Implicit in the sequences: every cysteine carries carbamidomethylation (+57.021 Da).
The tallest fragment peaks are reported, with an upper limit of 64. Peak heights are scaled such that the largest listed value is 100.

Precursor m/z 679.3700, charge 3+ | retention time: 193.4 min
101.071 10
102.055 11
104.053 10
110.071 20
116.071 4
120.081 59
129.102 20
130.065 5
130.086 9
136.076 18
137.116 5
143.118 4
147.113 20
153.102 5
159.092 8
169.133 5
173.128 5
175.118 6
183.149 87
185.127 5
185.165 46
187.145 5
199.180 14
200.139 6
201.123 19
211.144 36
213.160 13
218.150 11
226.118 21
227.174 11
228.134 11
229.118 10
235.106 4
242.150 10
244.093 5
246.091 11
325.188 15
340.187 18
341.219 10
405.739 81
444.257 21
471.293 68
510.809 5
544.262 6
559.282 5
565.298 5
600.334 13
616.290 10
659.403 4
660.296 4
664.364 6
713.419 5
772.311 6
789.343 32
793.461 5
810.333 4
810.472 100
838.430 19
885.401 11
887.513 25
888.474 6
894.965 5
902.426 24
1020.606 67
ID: MNLSDVELIPLPLEPQVK with an M+1 precursor
Reliability: 90%
Not ruled out: none in contention
Mods: none
Molecular formula: C92H155N21O28S
Observed mass: 2035.088 Da (M+1 peak)
Order not shown by the fragments: M1-N2, L3-V6, P10-L11, P15-V17
Fragment matches: {"y1": 147.11, "y4": 471.29, "y5": 600.33, "y6": 713.42, "y7": 810.47, "y7^2": 405.74, "y9": 1020.61, "y9^2": 510.81, "b2": 246.09, "b6": 660.30, "b7": 789.34, "b8": 902.43, "y1-18": 129.10, "y1-17": 130.09, "b7-17": 772.31, "b8-17": 885.40, "int(LS-28)": 173.13, "int(IP-28)": 183.15, "int(LI-28)": 199.18, "int(NL-28)": 200.14, "int(LS)": 201.12, "int(IP)": 211.14, "int(PQ)": 226.12, "int(LI)": 227.17, "int(NL)": 228.13, "int(VE)": 229.12, "int(PQV)": 325.19, "int(PLE)": 340.19, "int(PLEPQ)": 565.30, "int(PLEPQV)": 664.36, "imm(Q)": 101.07, "imm(E)": 102.06, "imm(M)": 104.05}

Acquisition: The sample was taken from Homo sapiens. Conditions of this sample: material: prostate tissue, FFPE radical prostatectomy; method: Super-SILAC spike-in standard, Q Exactive; extract: whole cell protein extract, FASP digest, SAX fractionation. Proteins were cut into peptides with trypsin. Ions fragmented via HCD.